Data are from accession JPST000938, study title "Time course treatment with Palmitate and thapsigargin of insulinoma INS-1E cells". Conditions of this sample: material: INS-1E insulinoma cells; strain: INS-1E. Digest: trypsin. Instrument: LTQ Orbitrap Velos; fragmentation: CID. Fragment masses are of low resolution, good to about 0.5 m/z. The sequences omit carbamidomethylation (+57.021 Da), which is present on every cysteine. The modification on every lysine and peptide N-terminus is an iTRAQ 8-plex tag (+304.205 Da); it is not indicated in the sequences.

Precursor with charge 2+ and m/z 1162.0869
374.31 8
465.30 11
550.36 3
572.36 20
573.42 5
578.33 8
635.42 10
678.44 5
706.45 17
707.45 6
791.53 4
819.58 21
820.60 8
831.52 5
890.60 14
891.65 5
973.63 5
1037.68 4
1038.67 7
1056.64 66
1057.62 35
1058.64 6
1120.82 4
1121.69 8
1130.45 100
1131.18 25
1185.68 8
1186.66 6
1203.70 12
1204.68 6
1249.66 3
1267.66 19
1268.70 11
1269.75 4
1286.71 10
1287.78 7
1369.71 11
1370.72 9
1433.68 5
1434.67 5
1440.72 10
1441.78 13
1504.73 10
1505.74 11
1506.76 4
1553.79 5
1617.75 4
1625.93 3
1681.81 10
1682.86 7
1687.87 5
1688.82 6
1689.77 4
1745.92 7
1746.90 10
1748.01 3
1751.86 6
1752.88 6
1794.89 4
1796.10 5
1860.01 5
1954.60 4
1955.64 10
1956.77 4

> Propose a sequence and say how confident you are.
CIGAIAM(+15.99)TEPGAGSDLQGVR
Conf.: 0.99
Could also be: none in contention

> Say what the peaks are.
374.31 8 none
465.30 11 b1+
550.36 3 a2+
572.36 20 y5+
573.42 5 y5+ isotope
578.33 8 b2+
635.42 10 b3+
678.44 5 a4+
706.45 17 b4+
707.45 6 b4+ isotope
791.53 4 a5+
819.58 21 b5+
820.60 8 b5+ isotope
831.52 5 y8+
890.60 14 b6+
891.65 5 b6+ isotope
973.63 5 none
1037.68 4 b7+
1038.67 7 y11-H2O+
1056.64 66 y11+
1057.62 35 y11+ isotope
1058.64 6 none
1120.82 4 none
1121.69 8 none
1130.45 100 none
1131.18 25 none
1185.68 8 y12+
1186.66 6 y12+ isotope
1203.70 12 none
1204.68 6 none
1249.66 3 b9-H2O+
1267.66 19 b9+
1268.70 11 none
1269.75 4 none
1286.71 10 y13+
1287.78 7 y13+ isotope
1369.71 11 none
1370.72 9 none
1433.68 5 y14+
1434.67 5 y14+ isotope
1440.72 10 none
1441.78 13 none
1504.73 10 y15+
1505.74 11 y15+ isotope
1506.76 4 none
1553.79 5 none
1617.75 4 y16+
1625.93 3 none
1681.81 10 none
1682.86 7 none
1687.87 5 none
1688.82 6 y17+
1689.77 4 y17+ isotope
1745.92 7 y18+
1746.90 10 none
1748.01 3 none
1751.86 6 b15+
1752.88 6 b15+ isotope
1794.89 4 none
1796.10 5 none
1860.01 5 none
1954.60 4 none
1955.64 10 none
1956.77 4 none